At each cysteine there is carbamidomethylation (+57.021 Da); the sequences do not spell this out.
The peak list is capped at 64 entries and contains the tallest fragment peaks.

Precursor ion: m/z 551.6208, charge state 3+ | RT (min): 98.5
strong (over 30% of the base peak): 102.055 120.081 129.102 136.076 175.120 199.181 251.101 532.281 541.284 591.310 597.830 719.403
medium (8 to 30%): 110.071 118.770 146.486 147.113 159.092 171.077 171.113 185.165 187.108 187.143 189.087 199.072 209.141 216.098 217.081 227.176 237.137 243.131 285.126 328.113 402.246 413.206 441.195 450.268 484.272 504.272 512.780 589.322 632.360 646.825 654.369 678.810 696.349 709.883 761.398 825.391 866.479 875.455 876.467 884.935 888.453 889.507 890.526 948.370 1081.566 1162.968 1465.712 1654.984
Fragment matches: 102.055 -> a1+ | 120.081 -> Imm-F | 171.113 -> internal-LG | 175.120 -> y1+ | 189.087 -> a2+ | 199.072 -> b2-H2O+ | 199.181 -> internal-LL-CO | 216.098 -> internal-GGT | 217.081 -> b2+ | 227.176 -> internal-LL | 328.113 -> b3-H2O+ | 441.195 -> b4-H2O+ | 484.272 -> y8++ | 504.272 -> y4+ | 512.780 -> y9++ | 532.281 -> y10-H2O++ | 541.284 -> y10++ | 589.322 -> y11-NH3++ | 591.310 -> y5+ | 597.830 -> y11++ | 654.369 -> y12++ | 709.883 -> y13-H2O++ | 719.403 -> y6+ | 866.479 -> y7+ | 1081.566 -> y10+
Possible identities:
1. ESELLGGTFKSTLDR | 99%
Monoisotopic mass: 1651.8417 Da
Precursor mass error: -0.7 ppm
Intensity explained: 58%
Backbone bonds with an ion: 11 of 14
Source protein: Cytochrome b-c1 complex subunit 2, mitochondrial (QCR2, P07257)
Residues: 70-84
Neutral mass: 1651.841 Da

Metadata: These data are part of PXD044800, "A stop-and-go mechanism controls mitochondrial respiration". The sample material stems from Saccharomyces cerevisiae. Experimental condition: material: mitochondria. Enzyme: trypsin. Recorded on Orbitrap Exploris 480.